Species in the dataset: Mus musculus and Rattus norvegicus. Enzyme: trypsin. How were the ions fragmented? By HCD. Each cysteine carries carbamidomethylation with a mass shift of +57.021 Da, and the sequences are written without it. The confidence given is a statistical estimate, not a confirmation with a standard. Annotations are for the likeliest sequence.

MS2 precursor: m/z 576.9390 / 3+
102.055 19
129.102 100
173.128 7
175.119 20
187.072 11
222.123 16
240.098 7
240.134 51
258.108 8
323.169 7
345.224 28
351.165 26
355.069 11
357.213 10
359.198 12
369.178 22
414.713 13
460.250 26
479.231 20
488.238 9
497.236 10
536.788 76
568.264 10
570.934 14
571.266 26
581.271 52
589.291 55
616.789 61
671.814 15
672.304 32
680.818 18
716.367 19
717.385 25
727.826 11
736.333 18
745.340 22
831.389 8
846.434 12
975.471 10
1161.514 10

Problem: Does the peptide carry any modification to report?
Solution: The answer is yes: cyclisation to pyroglutamate on the N-terminus.

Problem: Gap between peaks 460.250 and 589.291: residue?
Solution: They sit 129.041 apart, and that matches glutamate (E) (residue mass 129.043).

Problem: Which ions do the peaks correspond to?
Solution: 175.119 is y1 | 345.224 is y3 | 460.250 is y4 | 589.291 is y5 | 717.385 is y6 | 359.198 is y6++ | 846.434 is y7 | 975.471 is y8 | 488.238 is y8++ | 581.271 is y10++ | 616.789 is y11++ | 680.818 is y12++ | 745.340 is y13++ | 240.134 is b2 | 369.178 is b3 | 497.236 is b4 | 568.264 is b5 | 414.713 is y7-H2O++ | 671.814 is y12-H2O++ | 672.304 is y12-NH3++ | 222.123 is b2-H2O | 351.165 is b3-H2O | 570.934 is prec-H2O+++ | 571.266 is prec-NH3+++ | 187.072 is int(GE) | 240.098 is int(EQ-H2O) | 258.108 is int(EQ) | 102.055 is immonium E

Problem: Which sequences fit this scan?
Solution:
  (pyro)-QKEQAGEEEKEDAVR [0.99]